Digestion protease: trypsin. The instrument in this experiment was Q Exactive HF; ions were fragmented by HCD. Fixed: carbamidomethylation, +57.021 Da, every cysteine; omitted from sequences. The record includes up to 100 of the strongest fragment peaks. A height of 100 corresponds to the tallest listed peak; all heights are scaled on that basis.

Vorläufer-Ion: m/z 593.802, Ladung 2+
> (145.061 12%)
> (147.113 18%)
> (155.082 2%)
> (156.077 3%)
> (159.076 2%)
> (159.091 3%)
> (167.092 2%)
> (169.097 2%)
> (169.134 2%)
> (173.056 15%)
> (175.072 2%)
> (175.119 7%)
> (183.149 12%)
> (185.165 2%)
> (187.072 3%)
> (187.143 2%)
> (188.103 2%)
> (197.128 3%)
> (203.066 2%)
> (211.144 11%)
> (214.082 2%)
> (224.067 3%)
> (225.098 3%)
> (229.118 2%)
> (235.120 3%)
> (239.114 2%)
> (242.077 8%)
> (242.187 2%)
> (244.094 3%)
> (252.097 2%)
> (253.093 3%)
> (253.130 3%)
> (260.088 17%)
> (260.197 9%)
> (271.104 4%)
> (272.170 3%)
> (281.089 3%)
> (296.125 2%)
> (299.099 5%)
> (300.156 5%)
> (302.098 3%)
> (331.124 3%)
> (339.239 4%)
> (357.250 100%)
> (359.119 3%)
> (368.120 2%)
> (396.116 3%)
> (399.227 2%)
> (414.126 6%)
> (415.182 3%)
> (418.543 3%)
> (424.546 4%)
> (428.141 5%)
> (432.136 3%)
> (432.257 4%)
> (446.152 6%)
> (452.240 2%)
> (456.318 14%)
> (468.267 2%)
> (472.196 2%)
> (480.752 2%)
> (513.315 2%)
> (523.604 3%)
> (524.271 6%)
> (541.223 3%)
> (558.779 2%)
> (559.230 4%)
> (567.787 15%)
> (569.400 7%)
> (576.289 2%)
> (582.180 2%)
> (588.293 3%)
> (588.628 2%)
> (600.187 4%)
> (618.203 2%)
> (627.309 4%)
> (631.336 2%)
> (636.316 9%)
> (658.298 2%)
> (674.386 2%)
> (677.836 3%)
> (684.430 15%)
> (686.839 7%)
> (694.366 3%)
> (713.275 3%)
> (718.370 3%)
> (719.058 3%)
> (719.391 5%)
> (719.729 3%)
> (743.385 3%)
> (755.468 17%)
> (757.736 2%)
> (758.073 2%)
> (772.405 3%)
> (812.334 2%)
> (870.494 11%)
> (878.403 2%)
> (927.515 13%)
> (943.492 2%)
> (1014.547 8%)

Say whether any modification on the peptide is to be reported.
No, none to report.

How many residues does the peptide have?
Its length is 12 residues.

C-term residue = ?
Residue: lysine (K).

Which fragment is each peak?
147.113 y1; 260.197 y2; 357.250 y3; 456.318 y4; 569.400 y5; 684.430 y6; 755.468 y7; 870.494 y8; 927.515 y9; 1014.547 y10; 173.056 b2; 260.088 b3; 432.136 b5; 618.203 b7; 242.187 y2-18; 339.239 y3-18; 242.077 b3-18; 299.099 b4-18; 414.126 b5-18; 600.187 b7-18; 713.275 b8-18; 145.061 a2; 159.076 int DA-28; 169.134 int VP-28; 175.072 int DS-28; 183.149 int PL-28; 187.072 int DA; 197.128 int VP; 203.066 int DS; 211.144 int PL; 229.118 int DI; 244.094 int GDA; 300.156 int ADI; 302.098 int DAD; 331.124 int SGDA; 359.119 int GDAD; 399.227 int ADIV; 415.182 int DADI

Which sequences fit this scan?
GDSGDADIVPLK (0.99)